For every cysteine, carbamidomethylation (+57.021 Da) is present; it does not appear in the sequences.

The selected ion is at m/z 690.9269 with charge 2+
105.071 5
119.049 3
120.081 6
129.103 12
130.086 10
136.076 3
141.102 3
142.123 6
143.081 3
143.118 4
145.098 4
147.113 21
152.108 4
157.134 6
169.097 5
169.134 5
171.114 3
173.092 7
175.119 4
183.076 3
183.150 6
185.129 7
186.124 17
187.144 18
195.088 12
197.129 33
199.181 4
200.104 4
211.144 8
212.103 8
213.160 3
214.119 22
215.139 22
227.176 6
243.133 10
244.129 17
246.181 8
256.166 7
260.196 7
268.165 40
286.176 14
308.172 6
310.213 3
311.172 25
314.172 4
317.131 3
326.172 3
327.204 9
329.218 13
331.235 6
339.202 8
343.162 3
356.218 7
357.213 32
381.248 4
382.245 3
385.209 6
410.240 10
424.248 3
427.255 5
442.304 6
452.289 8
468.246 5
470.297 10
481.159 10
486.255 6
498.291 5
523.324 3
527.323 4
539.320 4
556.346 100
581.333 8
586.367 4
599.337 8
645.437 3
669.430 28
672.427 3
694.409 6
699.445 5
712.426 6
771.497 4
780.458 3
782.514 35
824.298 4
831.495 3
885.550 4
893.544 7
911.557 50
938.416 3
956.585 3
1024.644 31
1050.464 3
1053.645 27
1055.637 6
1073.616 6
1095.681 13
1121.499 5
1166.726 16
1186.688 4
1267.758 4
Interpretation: LTAALELIPNVVK
Assignment confidence: confident
Competing matches: -
Calculated monoisotopic mass: 1379.8388 Da | Precursor mass error: +0.3 ppm | Matched intensity: 75% | Source protein: Small-conductance mechanosensitive channel (C7S16_2006, A0AAW9D6U3) | Protein positions: 196-208 | Species: Burkholderia thailandensis | Observed mass: 1379.839 Da
Fragment ions:
- 147.113: y1+ +K
- 246.181: y2+ +V
- 556.346: y5+ +PNV
- 669.430: y6+ +I
- 782.514: y7+ +L
- 911.557: y8+ +E
- 1024.644: y9+ +L
- 1095.681: y10+ +A
- 1166.726: y11+ +A
- 1267.758: y12+ +T
- 215.139: b2+ +LT
- 286.176: b3+ +A
- 357.213: b4+ +A
- 470.297: b5+ +L
- 599.337: b6+ +E
- 712.426: b7+ +L
- 129.103: y1-H2O+
- 130.086: y1-NH3+
- 539.320: y5-NH3+
- 893.544: y8-H2O+
- 197.129: b2-H2O+
- 268.165: b3-H2O+
- 339.202: b4-H2O+
- 452.289: b5-H2O+
- 581.333: b6-H2O+
- 694.409: b7-H2O+
- 187.144: a2+
- 329.218: a4+
- 442.304: a5+
- 143.081: AA internal
- 145.098: TA-CO internal
- 157.134: AL-CO internal
- 173.092: TA internal
- 183.150: IP-CO internal
- 185.129: AL internal
- 186.124: NV-CO internal
- 199.181: LI-CO internal
- 211.144: IP internal
- 212.103: PN internal
- 214.119: NV internal
- 227.176: LI internal
- 243.133: LE internal
- 244.129: TAA internal
- 256.166: AAL internal
- 311.172: PNV internal
- 314.172: ALE internal
- 356.218: LEL internal
- 385.209: AALE internal
- 410.240: PNVV internal
- 427.255: ALEL internal

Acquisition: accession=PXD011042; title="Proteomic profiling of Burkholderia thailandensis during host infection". Organisms in this study: Homo sapiens and Burkholderia thailandensis. Recorded for this sample: extract: total lysate (input); fraction: gel band 10. For digestion, trypsin was used. The peptides were measured on Q Exactive.